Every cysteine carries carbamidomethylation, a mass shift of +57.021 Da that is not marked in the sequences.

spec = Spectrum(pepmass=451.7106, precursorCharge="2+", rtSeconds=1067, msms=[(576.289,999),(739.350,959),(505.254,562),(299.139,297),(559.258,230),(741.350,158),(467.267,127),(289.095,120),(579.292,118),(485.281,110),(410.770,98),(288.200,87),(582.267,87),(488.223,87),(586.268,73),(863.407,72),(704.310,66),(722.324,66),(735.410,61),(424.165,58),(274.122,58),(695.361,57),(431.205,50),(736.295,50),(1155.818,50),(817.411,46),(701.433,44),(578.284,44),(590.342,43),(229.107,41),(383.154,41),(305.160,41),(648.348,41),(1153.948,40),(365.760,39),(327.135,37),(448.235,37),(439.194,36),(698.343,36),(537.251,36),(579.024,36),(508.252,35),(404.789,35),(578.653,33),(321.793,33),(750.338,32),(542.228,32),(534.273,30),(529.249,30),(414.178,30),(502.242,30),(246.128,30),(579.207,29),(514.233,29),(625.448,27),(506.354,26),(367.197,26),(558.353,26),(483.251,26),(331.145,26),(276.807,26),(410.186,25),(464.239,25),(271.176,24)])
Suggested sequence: YYAGCIR
Probability: 99%
Elemental formula: C40H59N11O11S; Precursor error: -5.5 ppm; Share of listed intensity explained: 61%; Bond coverage: 5 of 6
Annotation: 246.128 (CI-CO internal), 271.176 (y2-NH3+), 274.122 (CI internal), 288.200 (y2+), 289.095 (AGC internal), 299.139 (a2+), 327.135 (b2+), 331.145 (GCI internal), 431.205 (y3-NH3+), 448.235 (y3+), 488.223 (y4-NH3+), 505.254 (y4+), 559.258 (y5-NH3+), 576.289 (y5+), 722.324 (y6-NH3+), 739.350 (y6+)

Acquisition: The protease here was trypsin. Source instrument: timsTOF Pro.